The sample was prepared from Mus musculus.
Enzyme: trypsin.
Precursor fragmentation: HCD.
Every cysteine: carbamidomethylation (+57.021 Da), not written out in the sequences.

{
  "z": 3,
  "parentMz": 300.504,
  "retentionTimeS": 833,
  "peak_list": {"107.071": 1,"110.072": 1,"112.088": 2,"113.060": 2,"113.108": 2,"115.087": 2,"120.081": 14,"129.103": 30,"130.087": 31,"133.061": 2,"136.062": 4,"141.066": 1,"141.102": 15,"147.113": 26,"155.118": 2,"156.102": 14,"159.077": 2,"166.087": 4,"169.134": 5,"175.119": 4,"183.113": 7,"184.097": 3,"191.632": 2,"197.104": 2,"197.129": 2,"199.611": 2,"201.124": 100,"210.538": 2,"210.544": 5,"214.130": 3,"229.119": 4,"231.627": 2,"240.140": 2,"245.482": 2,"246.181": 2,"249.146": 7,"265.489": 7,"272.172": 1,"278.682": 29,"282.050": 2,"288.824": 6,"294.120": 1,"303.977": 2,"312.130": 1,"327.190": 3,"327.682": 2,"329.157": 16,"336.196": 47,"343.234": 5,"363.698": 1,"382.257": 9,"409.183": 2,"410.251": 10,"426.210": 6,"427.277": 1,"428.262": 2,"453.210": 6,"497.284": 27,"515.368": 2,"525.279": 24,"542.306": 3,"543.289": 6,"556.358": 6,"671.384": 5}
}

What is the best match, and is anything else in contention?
{"DIDGRPVK": "99%"}

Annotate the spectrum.
112.088 = immonium R-17, 129.103 = y1-18, 130.087 = y1-17, 147.113 = y1, 169.134 = internal-PV-28, 197.129 = internal-PV, 201.124 = a2, 214.130 = internal-GR, 229.119 = b2, 246.181 = y2, 278.682 = y5^2+, 327.190 = y6-18^2+, 327.682 = y6-17^2+, 329.157 = internal-DGR, 336.196 = y6^2+, 343.234 = y3, 410.251 = internal-GRPV, 426.210 = internal-DGRP, 556.358 = y5, 671.384 = y6

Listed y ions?
y1, y2, y3, y5 and y6.

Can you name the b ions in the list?
b2.